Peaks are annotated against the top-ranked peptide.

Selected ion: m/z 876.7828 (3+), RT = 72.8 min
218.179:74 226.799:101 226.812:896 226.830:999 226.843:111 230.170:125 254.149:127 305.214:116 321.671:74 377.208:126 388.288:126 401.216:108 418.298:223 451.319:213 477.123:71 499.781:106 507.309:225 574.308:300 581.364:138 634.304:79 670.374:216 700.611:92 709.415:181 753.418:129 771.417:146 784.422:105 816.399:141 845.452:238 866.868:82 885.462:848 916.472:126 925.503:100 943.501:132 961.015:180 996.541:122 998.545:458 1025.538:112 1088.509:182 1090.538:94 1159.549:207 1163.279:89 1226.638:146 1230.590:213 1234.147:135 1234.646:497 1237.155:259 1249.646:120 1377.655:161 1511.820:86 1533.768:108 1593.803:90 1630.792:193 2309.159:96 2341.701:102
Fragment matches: 574.308 [y_4], 916.472 [y_7 +VQD], 1088.509 [y_9 +GD], 1159.549 [y_10 +A], 1230.590 [y_11 +A], 1377.655 [y_12 +F], 1630.792 [y_15 +PGV], 507.309 [b_2 +(+304.21)-TT], 670.374 [b_3 +Y], 771.417 [b_4 +T], 885.462 [b_5 +N], 998.545 [b_6 +I], 753.418 [b_4-H2O], 1234.646 [b_9-NH3], 254.149 [int PGV], 401.216 [int PGVF], 305.214 [tag ion]
Interpretation: (+304.21)-TTYTNIPGVFAAGDVQDHVYR
Assignment confidence: confident, 99%
Alternative assignments: none
Chemical formula: C112[13C]7H179N29[15N]2O36
Precursor mass error: -1.5 ppm
Taxon: Bdellovibrio bacteriovorus
Observed mass: 2627.327 Da
Residues whose order the peaks leave open: T1-T2, P7-V9, G13-D14, V15-D17, H18-R21

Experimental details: The proteins underwent trypsin digestion. Instrument: Orbitrap Fusion Lumos.